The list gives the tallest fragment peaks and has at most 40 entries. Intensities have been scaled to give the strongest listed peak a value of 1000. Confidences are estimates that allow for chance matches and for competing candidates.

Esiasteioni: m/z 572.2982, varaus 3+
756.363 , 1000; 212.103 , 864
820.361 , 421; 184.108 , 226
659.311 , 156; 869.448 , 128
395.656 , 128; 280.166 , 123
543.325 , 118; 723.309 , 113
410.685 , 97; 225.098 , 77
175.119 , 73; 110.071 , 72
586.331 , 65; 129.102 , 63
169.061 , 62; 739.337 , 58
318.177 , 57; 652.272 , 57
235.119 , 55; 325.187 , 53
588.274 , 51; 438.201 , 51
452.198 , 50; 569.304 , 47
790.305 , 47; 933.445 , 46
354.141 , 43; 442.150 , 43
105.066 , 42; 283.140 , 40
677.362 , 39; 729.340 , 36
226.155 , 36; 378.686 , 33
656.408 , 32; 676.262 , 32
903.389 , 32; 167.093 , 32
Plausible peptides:
#1 SC(cam)GHPHNLLLPK(carb)GNK - 0.35
#2 none of these - 0.65
Precursor neutral mass: 1713.873 Da
Marked peaks: {"y3+": 318.177, "y5+": 586.331, "b4+": 442.150, "b6+": 676.262, "b7+": 790.305, "b7++": 395.656, "b8+": 903.389, "b8++": 452.198, "y1-H2O+": 129.102, "y5-NH3+": 569.304, "immonium H": 110.071}

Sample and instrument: Organism: Scylla paramamosain. Label-free proteomics of mud crab gills to study responses to low (5 ppt) and high (33 ppt) salinity compared with 25 ppt control, after 6 hours and 10 days of exposure. Three individuals per group were sampled. enzyme=trypsin. Run on Orbitrap Fusion Lumos, fragmented with HCD.